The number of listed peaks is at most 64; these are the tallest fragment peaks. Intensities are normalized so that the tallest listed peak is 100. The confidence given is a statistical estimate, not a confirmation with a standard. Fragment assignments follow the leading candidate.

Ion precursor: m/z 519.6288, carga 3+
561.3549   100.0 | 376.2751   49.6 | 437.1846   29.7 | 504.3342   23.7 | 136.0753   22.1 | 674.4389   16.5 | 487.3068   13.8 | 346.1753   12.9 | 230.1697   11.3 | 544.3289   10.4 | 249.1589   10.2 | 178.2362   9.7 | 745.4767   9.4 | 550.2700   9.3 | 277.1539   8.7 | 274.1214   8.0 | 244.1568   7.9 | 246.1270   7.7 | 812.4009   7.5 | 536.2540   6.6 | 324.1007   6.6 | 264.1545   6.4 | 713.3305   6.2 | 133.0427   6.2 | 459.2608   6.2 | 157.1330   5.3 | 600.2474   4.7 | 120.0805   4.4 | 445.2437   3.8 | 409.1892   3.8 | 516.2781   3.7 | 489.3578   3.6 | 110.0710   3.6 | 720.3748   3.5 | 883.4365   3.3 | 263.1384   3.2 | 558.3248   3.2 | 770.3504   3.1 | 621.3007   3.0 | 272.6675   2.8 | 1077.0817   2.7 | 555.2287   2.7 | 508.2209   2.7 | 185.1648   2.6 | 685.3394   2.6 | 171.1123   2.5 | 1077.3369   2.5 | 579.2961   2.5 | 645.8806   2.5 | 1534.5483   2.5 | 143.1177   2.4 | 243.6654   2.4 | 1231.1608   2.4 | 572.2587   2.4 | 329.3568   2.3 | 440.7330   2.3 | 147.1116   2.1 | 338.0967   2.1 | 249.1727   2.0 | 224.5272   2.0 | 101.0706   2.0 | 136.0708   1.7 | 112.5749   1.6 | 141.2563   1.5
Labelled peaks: 376.2751 y1, 504.3342 y2, 561.3549 y3, 674.4389 y4, 745.4767 y5, 277.1539 b2, 437.1846 b3, 550.2700 b4, 713.3305 b5, 812.4009 b6, 883.4365 b7, 487.3068 y2-NH3, 244.1568 y2-NH3^2, 544.3289 y3-NH3, 272.6675 y3-NH3^2, 249.1589 a2, 409.1892 a3, 685.3394 a5, 143.1177 int. VA-CO, 171.1123 int. VA, 246.1270 int. C(cam)I-CO, 263.1384 int. YV, 274.1214 int. C(cam)I, 324.1007 int. YC(cam), 536.2540 int. C(cam)IYV, 600.2474 int. YC(cam)IY, 101.0706 immonium Q, 133.0427 immonium C(cam), 136.0753 immonium Y, 230.1697 tag ion
Peptide: LYC(cam)IYVAIGQK(tmt), 0.99
Modifications: carbamidomethylation on C3 and a TMT 6/10/11-plex tag on K11; Elemental formula: C70[13C]4H118N15[15N]O18S; Mass error: +0.7 ppm; Matched intensity: 77%; Bonds covered: 9 of 10; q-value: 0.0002; From protein: ATP synthase subunit alpha (ATP5F1A, A0ABI7YD11); Residues: 242-252; Precursor neutral mass: 1555.865 Da; Order taken from the database: L1-Y2

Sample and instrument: Taxonomy: Felis catus. Conditions of this sample: material: kidney medulla. Peptides were generated by digestion with trypsin. Instrument of acquisition: Orbitrap Fusion Lumos.